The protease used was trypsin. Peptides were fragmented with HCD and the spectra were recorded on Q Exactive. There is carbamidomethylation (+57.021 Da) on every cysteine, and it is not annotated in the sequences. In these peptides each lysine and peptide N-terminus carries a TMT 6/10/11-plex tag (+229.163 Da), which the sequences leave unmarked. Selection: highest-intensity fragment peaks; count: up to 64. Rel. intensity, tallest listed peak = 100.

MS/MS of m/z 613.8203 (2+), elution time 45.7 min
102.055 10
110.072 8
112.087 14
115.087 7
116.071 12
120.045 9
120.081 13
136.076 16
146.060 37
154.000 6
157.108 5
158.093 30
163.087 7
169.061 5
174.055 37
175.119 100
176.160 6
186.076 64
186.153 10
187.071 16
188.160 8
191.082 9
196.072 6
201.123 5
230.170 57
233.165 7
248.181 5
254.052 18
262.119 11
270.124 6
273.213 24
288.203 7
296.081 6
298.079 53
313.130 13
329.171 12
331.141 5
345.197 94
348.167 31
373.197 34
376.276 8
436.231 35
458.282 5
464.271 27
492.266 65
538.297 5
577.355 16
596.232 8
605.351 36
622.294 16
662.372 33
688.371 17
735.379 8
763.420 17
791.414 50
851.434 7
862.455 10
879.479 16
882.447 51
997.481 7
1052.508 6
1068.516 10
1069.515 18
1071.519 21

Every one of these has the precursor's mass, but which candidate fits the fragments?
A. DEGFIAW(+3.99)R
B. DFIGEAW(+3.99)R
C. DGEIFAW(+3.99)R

The answer is B, DFIGEAW(+3.99)R.

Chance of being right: 90%
Ion assignments: {"102.055": "imm E", "112.087": "imm R-NH3", "120.081": "imm F", "157.108": "y1-H2O", "158.093": "y1-NH3", "169.061": "int(GE-H2O)", "175.119": "y1", "187.071": "int(GE)", "230.170": "intact tag", "262.119": "int(AW(+3.99))", "345.197": "b1", "348.167": "y2-NH3", "436.231": "y3", "464.271": "a2", "492.266": "b2", "577.355": "a3", "605.351": "b3", "622.294": "y5", "662.372": "b4", "735.379": "y6", "763.420": "a5", "791.414": "b5", "862.455": "b6", "882.447": "y7"}